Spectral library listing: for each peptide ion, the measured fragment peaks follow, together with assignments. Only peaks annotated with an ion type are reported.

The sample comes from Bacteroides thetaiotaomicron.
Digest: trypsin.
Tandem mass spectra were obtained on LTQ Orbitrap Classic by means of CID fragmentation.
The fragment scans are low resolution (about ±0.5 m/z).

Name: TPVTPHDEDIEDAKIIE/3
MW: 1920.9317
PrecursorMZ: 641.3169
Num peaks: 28
261.3 4 y2
298.3 5 b3
439.3 4 b8++
497.0 31 b9++
544.5 10 b10-H2O++
553.4 19 b10++
554.9 14 b15+++
573.4 11 y5
592.6 29 b16+++
607.9 30 y16+++
617.8 20 b11++
675.5 22 b12++
688.4 18 y6
689.4 7 y6 iso1
711.1 9 b13++
714.2 8 y12++
762.6 19 y13++
775.1 18 b14++
812.9 11 y14++
817.5 24 y7
818.4 8 y7 iso1
831.7 56 b15++
862.7 42 y15++
888.3 100 b16++
930.5 8 y8
992.4 5 b9
1105.6 4 b10
1106.7 3 b10 iso1
ID confidence: 0.99

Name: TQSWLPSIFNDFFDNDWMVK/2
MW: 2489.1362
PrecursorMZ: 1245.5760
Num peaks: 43
485.3 2 b4-H2O
563.3 4 y4
598.3 10 b5-H2O
616.4 8 b5
678.4 1 y5
792.4 6 y6
793.4 2 y6 iso1
895.5 7 b8-H2O
907.4 5 y7
908.6 2 y7 iso1
913.5 6 b8
914.5 1 b8 iso1
938.2 11 y15++
994.8 10 y16++
1054.5 6 y8
1055.5 2 y8 iso1
1060.5 2 b9
1087.7 9 y17++
1131.3 15 y18++
1201.6 5 y9
1202.5 4 y9 iso1
1289.5 3 b11
1316.5 5 y10
1430.6 10 y11
1431.6 5 y11 iso1
1436.7 2 b12
1577.7 30 y12
1578.7 15 y12 iso1
1583.8 2 b13
1690.8 3 y13
1691.7 2 y13 iso1
1698.8 4 b14
1699.8 2 b14 iso1
1777.8 3 y14
1778.8 1 y14 iso1
1856.8 3 y15-H2O
1857.8 4 y15-NH3
1874.8 100 y15
1875.8 65 y15 iso1
1927.8 3 b16
1928.8 3 b16 iso1
1988.0 10 y16
1989.0 8 y16 iso1
ID confidence: 0.99

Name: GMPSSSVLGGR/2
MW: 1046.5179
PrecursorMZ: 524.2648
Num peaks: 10
289.3 3 y3
402.4 2 y4
421.4 3 y9-H2O++
430.3 100 y9++
501.5 3 y5
515.0 76 parent-H2O++
646.4 2 b7
759.4 3 b8
762.6 2 y8
859.5 8 y9
ID confidence: 0.99

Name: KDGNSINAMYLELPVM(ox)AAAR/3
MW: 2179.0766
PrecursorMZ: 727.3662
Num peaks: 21
246.3 11 y2
366.4 41 y7++
422.9 42 y8++
544.0 13 y10++
604.6 14 b11++
615.5 13 b6
634.5 9 y6
659.8 26 b12-H2O++
713.4 8 y7-H2O
716.7 100 b13-H2O++ or b13-NH3++
844.5 51 y8
845.6 22 y8 iso1
967.9 24 b18++
973.6 38 y9
974.7 17 y9 iso1
1003.4 8 b19++
1094.5 11 b10
1336.6 15 b12
1337.5 12 b12 iso1
1449.6 18 b13
1450.8 18 b13 iso1
ID confidence: 0.99